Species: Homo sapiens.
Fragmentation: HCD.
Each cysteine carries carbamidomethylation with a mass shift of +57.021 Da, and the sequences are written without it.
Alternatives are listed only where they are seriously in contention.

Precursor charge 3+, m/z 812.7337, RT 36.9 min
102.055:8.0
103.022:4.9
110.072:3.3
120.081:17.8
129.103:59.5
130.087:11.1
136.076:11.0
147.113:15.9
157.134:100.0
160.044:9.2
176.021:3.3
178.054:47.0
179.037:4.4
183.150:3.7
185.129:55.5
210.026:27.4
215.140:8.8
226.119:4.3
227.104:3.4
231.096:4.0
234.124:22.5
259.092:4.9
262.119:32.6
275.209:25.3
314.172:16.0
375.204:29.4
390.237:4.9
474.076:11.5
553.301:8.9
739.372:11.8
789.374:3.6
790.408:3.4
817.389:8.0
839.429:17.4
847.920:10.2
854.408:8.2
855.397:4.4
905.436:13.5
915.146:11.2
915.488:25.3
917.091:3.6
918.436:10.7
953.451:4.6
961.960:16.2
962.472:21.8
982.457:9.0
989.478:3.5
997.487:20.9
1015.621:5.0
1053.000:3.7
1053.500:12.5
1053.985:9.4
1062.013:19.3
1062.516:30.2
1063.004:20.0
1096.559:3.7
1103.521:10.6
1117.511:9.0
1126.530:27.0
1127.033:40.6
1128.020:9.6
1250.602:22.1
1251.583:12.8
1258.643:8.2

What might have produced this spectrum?
ALEEANNDLENKIQDWYDKK [confident]

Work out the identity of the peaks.
157.13 [a2]; 129.10 [y1-H2O]; 185.13 [b2]; 1127.03 [y18^2 isotope]; 1062.52 [y17^2 isotope]; 1126.53 [y18^2]; 275.21 [y2]; 997.49 [y16^2]; 1062.01 [y17^2]; 961.96 [y15^2]; 314.17 [b3]; 147.11 [y1]; 1053.50 [y17-NH3^2]; 739.37 [y5]; 130.09 [y1-NH3]; 136.08 [immonium Y]; 847.92 [y13^2]; 1117.51 [y18-H2O^2]; 982.46 [y7]; 553.30 [y4]; 854.41 [y6]; 102.06 [immonium E]; 390.24 [y3]; 259.09 [internal-EE]; 953.45 [y15-NH3^2]; 231.10 [internal-EE-CO]; 1053.00 [y17-H2O^2]; 790.41 [y12^2]

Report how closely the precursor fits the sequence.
+7.7 ppm, based on a calculated m/z of 812.7274.

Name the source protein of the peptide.
Keratin, type I cytoskeletal 9 (KRT9, P35527), residues 173 to 192.